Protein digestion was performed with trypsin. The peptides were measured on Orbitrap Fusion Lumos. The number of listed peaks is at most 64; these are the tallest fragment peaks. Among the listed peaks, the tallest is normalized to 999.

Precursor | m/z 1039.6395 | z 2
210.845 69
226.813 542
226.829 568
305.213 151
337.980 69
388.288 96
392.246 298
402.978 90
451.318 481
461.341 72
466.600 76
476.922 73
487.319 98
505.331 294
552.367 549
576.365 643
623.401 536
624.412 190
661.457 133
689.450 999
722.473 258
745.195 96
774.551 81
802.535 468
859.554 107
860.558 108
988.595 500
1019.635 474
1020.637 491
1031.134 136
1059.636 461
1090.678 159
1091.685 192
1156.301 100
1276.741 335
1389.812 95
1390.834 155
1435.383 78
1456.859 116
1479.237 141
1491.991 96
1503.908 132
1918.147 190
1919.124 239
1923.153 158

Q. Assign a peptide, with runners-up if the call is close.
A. [+304.2071]-SIALIGEAPSIVATK[+304.2071] (confidence 0.99)

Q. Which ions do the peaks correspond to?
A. 451.318 y1 +K[+304.2071] | 552.367 y2 +T | 623.401 y3 +A | 722.473 y4 +V | 1019.635 y7 +PSI | 1090.678 y8 +A | 1276.741 y10 +GE | 1389.812 y11 +I | 392.246 b1 +[+304.2071]-S | 505.331 b2 +I | 576.365 b3 +A | 689.450 b4 +L | 802.535 b5 +I | 859.554 b6 +G | 988.595 b7 +E | 1059.636 b8 +A | 487.319 b2-H2O | 661.457 a4 | 1031.134 p-NH3^2 | 305.213 whole tag | 860.558 b6 iso1 | 1020.637 y7 iso1 | 1091.685 y8 iso1

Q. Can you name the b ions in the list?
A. b1, b2, b3, b4, b5, b6, b7 and b8.

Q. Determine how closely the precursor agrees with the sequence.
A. The m/z should be 1039.6395 in theory, so the error is 0.0 ppm.